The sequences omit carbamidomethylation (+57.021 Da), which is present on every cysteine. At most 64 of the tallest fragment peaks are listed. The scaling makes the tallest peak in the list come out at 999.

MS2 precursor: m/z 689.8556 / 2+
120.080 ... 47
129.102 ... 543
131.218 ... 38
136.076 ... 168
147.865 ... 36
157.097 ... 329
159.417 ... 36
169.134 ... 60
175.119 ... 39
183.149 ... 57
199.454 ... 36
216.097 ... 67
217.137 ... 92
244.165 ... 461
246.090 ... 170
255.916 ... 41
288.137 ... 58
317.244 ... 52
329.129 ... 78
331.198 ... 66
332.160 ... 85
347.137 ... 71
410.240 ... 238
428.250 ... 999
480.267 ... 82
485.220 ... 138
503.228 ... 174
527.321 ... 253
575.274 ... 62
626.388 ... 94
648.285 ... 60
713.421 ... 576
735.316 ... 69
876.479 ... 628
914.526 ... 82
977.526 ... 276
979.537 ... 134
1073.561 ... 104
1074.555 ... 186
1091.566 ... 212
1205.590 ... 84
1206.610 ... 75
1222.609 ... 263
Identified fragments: y(2) +PK = 244.165, y(3) +S = 331.198, y(4) +P = 428.250, y(5) +V = 527.321, y(6) +V = 626.388, y(7) +S = 713.421, y(8) +Y = 876.479, y(9) +T = 977.526, y(10) +N = 1091.566, y(11) +M = 1222.609, b(1) +[Carbamyl]-I = 157.097, b(2) +M = 288.137, b(4) +NT = 503.228, y(4)-H2O = 410.240, y(9)-H2O++ = 480.267, y(10)-H2O = 1073.561, y(10)-NH3 = 1074.555, y(11)-NH3 = 1205.590, b(4)-H2O = 485.220, b(5)-H2O = 648.285, b(6)-H2O = 735.316, a(1) = 129.102, int. NT = 216.097, int. MN = 246.090, int. MNT-H2O = 329.129, int. MNT = 347.137, Y immonium = 136.076
Interpretation: [Carbamyl]-IMNTYSVVPSPK
Reliability: good
PTMs: carbamylation on the N-terminus
Monoisotopic mass: 1377.6962 Da
Precursor mass error: +0.3 ppm
Bond coverage: 10 of 11
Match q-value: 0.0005
Residues the ladder does not order: P11-K12

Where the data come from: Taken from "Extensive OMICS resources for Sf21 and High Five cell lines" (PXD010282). Species listed for the study: Spodoptera frugiperda and Trichoplusia ni. The sample: strain: High Five; material: cells; extract: tryptic peptides, high pH reversed-phase prefractionated; method: MaxQuant Andromeda peak list, HCD FTMS. Proteolysis: trypsin. The software merged each recognised isotope cluster into one peak at charge 1.